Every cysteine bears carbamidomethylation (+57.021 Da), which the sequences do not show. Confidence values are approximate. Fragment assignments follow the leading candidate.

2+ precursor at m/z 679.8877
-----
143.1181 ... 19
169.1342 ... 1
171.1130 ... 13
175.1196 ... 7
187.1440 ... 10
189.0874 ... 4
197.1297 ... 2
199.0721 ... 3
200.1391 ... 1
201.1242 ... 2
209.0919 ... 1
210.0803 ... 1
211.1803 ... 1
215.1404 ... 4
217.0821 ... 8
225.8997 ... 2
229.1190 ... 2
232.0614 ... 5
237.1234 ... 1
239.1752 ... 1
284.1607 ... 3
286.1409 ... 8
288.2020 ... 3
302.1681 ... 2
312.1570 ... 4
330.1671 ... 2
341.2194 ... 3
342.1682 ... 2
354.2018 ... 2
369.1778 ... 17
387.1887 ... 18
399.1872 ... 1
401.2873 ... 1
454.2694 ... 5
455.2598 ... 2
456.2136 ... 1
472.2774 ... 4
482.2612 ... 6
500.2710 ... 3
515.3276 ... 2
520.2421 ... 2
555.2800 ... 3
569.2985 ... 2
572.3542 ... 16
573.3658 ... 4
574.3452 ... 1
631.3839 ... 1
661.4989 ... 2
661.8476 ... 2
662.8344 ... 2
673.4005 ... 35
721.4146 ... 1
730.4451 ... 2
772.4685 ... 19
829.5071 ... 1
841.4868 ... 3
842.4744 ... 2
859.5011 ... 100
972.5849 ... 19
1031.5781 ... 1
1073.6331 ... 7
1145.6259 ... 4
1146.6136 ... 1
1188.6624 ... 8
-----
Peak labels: a2 (143.1181) | b2 (171.1130) | y1 (175.1196) | TI-CO internal (187.1440) | DT-CO internal (189.0874) | TI-H2O internal (197.1297) | DT-H2O internal (199.0721) | IS internal (201.1242) | TI internal (215.1404) | DT internal (217.0821) | LD internal (229.1190) | b3 (286.1409) | y2 (288.2020) | LDT-H2O internal (312.1570) | LDT internal (330.1671) | NIL internal (341.2194) | b4-H2O (369.1778) | b4 (387.1887) | y3 (401.2873) | a5 (472.2774) | b5-H2O (482.2612) | b5 (500.2710) | y4 (515.3276) | b6-H2O (569.2985) | y5 (572.3542) | y6 (673.4005) | y7 (772.4685) | y8-H2O (841.4868) | y8-NH3 (842.4744) | y8 (859.5011) | y9 (972.5849) | y10 (1073.6331) | y11 (1188.6624)
Best candidate: GLDTISVTGNILR, 0.99
Modifications: none | Elemental formula: C58H103N17O20 | Precursor mass error: +3.2 ppm | Share of listed intensity explained: 85%

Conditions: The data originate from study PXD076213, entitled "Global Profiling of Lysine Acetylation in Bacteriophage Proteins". enzyme=trypsin. Acquisition details: instrument Q Exactive HF, fragmentation HCD.